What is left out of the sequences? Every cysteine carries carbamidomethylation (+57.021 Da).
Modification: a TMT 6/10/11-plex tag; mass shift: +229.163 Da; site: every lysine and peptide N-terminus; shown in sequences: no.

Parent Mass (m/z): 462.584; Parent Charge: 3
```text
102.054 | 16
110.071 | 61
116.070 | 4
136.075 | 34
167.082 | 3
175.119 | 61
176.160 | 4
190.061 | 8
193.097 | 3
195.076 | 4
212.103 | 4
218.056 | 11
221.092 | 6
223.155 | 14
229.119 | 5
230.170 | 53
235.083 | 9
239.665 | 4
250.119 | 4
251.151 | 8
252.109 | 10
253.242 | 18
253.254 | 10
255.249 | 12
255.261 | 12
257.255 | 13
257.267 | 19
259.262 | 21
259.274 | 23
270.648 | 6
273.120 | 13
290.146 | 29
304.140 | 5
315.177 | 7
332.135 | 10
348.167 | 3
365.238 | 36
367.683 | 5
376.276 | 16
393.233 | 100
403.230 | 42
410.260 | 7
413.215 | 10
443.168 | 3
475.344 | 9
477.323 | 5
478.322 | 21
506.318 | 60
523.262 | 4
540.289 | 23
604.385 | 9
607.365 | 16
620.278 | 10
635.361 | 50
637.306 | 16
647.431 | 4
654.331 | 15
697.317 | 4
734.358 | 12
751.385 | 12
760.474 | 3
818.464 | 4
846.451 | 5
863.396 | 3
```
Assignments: 102.054 [E immonium], 110.071 [H immonium], 136.075 [Y immonium], 175.119 [y1], 212.103 [internal PN], 223.155 [internal HI-CO], 229.119 [internal ID], 230.170 [whole tag], 251.151 [internal HI], 252.109 [internal NH], 270.648 [y4^2+], 273.120 [y2-NH3], 290.146 [y2], 365.238 [a1], 367.683 [y6-NH3^2+], 393.233 [b1], 403.230 [y3], 478.322 [a2], 506.318 [b2], 523.262 [y4-NH3], 540.289 [y4], 607.365 [a3], 635.361 [b3], 637.306 [y5-NH3], 654.331 [y5], 734.358 [y6-NH3], 751.385 [y6], 818.464 [a5], 846.451 [b5], 863.396 [y7-NH3]
Peptide call: YIEPNHIDR
Conf.: 99%
Modified residues: only the fixed ones
Molecular formula: C59[13C]4H97N16[15N]O18
Cleavages seen: 8 of 8
Species: Mytilus galloprovincialis
Observed mass: 1384.730 Da
Residues whose order the peaks leave open: none

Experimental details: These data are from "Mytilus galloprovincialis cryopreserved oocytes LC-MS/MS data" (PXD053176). organism=Mytilus galloprovincialis. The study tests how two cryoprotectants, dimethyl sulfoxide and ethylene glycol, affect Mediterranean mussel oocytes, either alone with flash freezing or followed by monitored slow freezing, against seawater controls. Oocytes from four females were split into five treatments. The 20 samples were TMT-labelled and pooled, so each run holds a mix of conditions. Recorded for this sample: material: oocytes; multiplexed conditions: seawater control, DMSO 1.5 M, ethylene glycol 1.5 M, each cryoprotectant with flash freezing or monitored slow freezing; fraction: 2. Digestion of the proteins employed trypsin. Measured on LTQ Orbitrap Elite.